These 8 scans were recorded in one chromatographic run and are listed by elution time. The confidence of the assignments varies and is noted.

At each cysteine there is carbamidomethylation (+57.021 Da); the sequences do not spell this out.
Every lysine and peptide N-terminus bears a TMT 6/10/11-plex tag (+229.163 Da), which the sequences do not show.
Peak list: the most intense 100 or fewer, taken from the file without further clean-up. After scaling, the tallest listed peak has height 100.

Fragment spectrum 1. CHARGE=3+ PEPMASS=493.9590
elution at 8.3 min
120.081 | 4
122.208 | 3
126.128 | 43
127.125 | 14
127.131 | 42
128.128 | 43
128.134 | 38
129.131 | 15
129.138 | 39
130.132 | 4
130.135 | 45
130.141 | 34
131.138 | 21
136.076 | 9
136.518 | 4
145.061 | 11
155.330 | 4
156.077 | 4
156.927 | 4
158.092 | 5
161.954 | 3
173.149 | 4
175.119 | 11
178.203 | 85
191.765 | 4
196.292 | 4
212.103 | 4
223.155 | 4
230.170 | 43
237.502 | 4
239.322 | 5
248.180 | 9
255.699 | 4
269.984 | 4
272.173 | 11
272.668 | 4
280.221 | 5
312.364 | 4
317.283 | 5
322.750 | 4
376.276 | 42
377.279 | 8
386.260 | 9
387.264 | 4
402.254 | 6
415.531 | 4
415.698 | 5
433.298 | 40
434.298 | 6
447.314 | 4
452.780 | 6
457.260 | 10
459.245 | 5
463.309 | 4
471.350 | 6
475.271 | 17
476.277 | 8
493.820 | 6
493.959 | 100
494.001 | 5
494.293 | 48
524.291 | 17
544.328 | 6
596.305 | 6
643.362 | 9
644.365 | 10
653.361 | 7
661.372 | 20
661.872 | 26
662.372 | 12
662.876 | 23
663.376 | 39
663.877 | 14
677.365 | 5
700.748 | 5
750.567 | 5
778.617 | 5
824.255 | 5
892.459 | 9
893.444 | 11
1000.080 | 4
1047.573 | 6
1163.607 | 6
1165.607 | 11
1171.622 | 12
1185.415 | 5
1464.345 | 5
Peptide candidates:
#1 KSEEDGK (0.40)
Fragment matches: y1 at 376.276 | y2 at 433.298 | y4 at 677.365 | y6 at 893.444 | b3^2+ at 402.254 | b5 at 1047.573 | b5^2+ at 524.291 | parent^3+ at 493.959 | intact tag at 230.170 | reporter ion at 126.128 | reporter ion at 127.125 | reporter ion at 127.131 | reporter ion at 128.128 | reporter ion at 128.134 | reporter ion at 129.131 | reporter ion at 129.138 | reporter ion at 130.132 | reporter ion at 130.135 | reporter ion at 130.141 | reporter ion at 131.138 | y1 13C at 377.279 | y2 13C at 434.298 | parent^3+ 13C at 494.293

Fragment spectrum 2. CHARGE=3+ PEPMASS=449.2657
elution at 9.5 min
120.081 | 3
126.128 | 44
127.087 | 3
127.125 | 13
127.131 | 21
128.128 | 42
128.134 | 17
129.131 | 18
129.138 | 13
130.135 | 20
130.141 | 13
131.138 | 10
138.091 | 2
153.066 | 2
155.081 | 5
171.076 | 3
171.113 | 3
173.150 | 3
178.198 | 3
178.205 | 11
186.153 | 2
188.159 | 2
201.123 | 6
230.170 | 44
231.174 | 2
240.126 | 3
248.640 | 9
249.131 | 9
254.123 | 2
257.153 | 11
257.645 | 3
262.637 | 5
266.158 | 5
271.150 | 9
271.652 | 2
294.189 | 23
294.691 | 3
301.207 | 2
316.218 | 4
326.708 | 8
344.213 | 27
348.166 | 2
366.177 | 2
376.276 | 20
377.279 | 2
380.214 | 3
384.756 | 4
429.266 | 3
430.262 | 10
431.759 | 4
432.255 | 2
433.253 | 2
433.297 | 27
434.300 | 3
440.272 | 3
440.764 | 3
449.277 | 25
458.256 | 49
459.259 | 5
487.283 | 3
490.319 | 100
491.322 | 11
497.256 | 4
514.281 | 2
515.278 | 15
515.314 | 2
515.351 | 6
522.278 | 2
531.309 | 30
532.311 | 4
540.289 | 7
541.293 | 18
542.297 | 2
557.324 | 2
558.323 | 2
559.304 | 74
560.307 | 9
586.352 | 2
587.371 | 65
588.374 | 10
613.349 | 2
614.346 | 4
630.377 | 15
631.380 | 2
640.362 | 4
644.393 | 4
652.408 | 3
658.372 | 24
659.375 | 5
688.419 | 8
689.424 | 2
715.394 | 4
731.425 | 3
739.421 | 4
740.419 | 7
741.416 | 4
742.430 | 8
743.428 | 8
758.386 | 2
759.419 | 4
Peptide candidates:
#1 NNTVTPGGK (0.90)
Calculated monoisotopic mass: 1344.7767 Da
Fragment matches: y1 at 376.276 | y2 at 433.297 | y3 at 490.319 | y4 at 587.371 | y4^2+ at 294.189 | y5 at 688.419 | b1 at 344.213 | b2 at 458.256 | b3 at 559.304 | b4 at 658.372 | b5 at 759.419 | b3-18 at 541.293 | b4-18 at 640.362 | a1 at 316.218 | a2 at 430.262 | a3 at 531.309 | a4 at 630.377 | a5 at 731.425 | int. PG-28 at 127.087 | int. PG at 155.081 | int. TV at 201.123 | intact tag at 230.170 | reporter ion at 126.128 | reporter ion at 127.125 | reporter ion at 127.131 | reporter ion at 128.128 | reporter ion at 128.134 | reporter ion at 129.131 | reporter ion at 129.138 | reporter ion at 130.135 | reporter ion at 130.141 | reporter ion at 131.138 | intact tag 13C at 231.174 | y4^2+ 13C at 294.691 | y1 13C at 377.279 | y2 13C at 434.300 | b2 13C at 459.259 | y3 13C at 491.322 | a3 13C at 532.311 | b3-18 13C at 542.297 | b3 13C at 560.307 | y4 13C at 588.374 | a4 13C at 631.380 | b4 13C at 659.375 | y5 13C at 689.424

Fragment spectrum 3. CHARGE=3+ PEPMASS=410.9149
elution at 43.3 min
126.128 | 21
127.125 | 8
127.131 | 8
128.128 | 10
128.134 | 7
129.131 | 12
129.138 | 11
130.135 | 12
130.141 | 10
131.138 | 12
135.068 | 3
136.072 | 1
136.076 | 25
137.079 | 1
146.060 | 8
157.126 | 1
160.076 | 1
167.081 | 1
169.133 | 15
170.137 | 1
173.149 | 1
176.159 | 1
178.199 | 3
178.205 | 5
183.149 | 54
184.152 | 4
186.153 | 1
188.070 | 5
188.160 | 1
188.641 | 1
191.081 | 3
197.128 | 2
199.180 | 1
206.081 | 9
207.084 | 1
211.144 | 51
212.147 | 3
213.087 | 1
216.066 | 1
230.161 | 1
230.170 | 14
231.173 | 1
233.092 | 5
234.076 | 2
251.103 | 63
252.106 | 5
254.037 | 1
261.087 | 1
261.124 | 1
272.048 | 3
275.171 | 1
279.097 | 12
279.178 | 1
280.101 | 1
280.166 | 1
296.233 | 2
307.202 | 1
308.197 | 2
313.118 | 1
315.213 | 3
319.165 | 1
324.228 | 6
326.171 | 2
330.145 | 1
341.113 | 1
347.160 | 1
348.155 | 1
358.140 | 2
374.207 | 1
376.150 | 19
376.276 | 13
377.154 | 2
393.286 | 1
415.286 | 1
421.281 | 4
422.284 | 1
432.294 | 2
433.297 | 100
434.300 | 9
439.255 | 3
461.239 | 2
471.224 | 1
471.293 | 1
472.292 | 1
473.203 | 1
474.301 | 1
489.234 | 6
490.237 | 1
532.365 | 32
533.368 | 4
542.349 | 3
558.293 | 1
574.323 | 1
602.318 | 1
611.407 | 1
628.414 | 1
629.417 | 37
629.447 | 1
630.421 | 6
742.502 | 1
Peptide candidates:
#1 AGPM(+15.99)PVGK (0.40)
Fragment matches: y1 at 376.276 | y1^2+ at 188.641 | y2 at 433.297 | y3 at 532.365 | y4 at 629.417 | y4^2+ at 315.213 | b4 at 602.318 | y2-18 at 415.286 | y4-18 at 611.407 | a4 at 574.323 | intact tag at 230.170 | reporter ion at 126.128 | reporter ion at 127.125 | reporter ion at 127.131 | reporter ion at 128.128 | reporter ion at 128.134 | reporter ion at 129.131 | reporter ion at 129.138 | reporter ion at 130.135 | reporter ion at 130.141 | reporter ion at 131.138 | intact tag 13C at 231.173 | y2 13C at 434.300 | y3 13C at 533.368 | y4 13C at 630.421

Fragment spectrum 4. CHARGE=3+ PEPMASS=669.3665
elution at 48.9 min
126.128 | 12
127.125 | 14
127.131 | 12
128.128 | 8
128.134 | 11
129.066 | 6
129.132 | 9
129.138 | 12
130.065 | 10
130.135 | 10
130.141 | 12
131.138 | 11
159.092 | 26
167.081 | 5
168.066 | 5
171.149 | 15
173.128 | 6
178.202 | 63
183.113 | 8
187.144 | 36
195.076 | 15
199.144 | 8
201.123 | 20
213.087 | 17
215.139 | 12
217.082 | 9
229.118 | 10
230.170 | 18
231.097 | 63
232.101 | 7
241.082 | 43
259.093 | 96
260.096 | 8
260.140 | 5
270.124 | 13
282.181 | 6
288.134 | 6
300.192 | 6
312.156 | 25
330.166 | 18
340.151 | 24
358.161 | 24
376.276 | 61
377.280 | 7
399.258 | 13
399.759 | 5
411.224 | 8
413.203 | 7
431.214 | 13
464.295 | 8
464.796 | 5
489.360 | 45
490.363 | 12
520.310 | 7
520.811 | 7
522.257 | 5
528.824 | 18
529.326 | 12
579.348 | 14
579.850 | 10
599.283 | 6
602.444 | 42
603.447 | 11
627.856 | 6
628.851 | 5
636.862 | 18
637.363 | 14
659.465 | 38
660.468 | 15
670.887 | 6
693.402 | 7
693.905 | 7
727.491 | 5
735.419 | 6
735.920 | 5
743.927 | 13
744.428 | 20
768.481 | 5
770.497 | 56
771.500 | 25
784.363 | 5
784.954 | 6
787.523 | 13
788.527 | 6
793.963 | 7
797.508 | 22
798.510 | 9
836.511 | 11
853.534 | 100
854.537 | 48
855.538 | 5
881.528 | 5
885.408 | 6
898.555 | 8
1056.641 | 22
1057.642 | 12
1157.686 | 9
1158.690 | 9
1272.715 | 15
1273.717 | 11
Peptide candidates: unknown

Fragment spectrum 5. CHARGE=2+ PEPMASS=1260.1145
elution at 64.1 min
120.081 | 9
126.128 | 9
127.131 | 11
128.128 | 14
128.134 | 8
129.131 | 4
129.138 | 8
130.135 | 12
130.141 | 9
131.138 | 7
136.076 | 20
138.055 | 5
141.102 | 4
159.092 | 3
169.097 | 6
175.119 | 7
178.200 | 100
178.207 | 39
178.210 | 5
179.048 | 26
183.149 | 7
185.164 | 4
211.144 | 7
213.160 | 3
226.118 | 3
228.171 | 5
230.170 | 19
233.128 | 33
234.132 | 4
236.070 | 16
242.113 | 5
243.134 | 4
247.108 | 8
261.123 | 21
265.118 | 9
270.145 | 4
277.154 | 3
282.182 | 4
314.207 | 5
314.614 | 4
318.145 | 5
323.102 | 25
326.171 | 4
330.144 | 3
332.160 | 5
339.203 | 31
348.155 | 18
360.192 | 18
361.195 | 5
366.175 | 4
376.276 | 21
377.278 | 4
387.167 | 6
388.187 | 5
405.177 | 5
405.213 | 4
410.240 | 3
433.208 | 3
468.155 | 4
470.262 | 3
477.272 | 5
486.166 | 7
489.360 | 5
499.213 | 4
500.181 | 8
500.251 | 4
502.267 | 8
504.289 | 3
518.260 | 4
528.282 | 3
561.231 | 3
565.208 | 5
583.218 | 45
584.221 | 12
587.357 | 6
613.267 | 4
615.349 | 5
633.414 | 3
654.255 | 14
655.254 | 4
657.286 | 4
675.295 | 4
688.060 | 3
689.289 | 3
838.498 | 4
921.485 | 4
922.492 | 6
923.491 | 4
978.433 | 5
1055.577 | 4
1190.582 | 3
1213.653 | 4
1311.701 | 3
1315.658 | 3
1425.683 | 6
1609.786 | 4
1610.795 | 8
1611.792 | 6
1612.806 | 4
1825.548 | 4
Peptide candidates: none found

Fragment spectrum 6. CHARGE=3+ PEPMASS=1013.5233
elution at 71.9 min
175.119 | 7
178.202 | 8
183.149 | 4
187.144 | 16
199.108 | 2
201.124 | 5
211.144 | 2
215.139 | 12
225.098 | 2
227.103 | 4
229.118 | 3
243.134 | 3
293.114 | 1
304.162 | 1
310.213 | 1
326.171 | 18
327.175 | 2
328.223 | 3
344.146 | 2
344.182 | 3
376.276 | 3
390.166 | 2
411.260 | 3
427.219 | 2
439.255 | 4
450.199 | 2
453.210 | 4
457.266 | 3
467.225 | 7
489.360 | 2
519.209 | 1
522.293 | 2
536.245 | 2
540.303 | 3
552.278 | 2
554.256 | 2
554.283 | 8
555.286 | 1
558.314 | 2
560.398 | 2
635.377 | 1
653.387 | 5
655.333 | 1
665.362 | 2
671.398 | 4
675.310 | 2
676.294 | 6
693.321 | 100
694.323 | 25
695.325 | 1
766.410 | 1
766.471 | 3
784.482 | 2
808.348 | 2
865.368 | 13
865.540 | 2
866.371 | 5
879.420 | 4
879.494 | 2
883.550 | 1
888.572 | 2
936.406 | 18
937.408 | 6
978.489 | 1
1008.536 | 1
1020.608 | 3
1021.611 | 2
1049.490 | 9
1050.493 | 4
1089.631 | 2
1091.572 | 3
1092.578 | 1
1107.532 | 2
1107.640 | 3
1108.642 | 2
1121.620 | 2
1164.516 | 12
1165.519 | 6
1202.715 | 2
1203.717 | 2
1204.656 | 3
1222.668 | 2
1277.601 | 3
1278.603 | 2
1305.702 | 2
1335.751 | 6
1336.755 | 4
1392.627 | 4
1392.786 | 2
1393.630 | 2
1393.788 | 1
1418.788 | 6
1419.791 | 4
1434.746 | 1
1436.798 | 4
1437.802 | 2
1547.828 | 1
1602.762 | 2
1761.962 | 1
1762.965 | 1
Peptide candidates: unknown

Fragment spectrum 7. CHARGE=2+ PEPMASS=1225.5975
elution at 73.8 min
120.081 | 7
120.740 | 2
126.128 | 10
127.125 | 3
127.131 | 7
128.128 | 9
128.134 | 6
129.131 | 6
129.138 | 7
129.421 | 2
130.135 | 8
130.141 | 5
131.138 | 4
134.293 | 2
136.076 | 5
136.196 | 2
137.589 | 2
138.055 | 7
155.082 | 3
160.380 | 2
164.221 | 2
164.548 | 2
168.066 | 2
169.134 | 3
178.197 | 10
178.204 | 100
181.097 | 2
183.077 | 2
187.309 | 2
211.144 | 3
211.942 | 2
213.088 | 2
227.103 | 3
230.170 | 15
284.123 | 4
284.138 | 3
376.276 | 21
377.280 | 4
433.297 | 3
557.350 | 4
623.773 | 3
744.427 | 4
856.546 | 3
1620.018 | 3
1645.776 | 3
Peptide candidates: unidentified

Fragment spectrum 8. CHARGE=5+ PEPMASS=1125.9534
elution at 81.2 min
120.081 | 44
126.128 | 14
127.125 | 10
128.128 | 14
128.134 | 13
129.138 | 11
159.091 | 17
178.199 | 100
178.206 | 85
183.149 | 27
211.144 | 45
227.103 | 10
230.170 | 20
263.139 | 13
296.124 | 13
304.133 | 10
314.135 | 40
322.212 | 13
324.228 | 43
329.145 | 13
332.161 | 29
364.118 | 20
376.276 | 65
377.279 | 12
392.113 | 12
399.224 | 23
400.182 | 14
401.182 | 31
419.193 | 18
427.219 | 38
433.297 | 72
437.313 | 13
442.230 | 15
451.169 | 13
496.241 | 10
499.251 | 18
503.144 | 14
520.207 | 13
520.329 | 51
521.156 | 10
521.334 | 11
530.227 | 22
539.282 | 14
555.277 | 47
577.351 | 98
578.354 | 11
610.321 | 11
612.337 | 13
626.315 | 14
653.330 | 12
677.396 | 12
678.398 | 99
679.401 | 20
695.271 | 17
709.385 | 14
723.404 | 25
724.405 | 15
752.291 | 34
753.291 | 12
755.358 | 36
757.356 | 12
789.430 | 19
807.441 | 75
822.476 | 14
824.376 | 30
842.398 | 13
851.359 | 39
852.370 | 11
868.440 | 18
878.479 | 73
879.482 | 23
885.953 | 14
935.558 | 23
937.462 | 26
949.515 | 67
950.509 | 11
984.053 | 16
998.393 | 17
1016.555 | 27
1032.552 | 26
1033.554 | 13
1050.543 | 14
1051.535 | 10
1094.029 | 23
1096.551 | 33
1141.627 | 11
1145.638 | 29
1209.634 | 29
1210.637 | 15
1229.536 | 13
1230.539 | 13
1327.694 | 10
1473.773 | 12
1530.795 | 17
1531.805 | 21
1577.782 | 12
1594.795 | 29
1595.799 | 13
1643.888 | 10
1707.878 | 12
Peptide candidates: no confident match

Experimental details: In terms of species, the sample is from Mus musculus. The sample: run type: fraction series; material: liver; genotype: Hlcs floxed; time: 24 h fasted; tmt mix: eGFP-injected control and iCre-injected Hlcs liver knockout; fraction: 1. Cleavage enzyme: trypsin. Peptides were fragmented with HCD and the spectra were recorded on Orbitrap Fusion Lumos.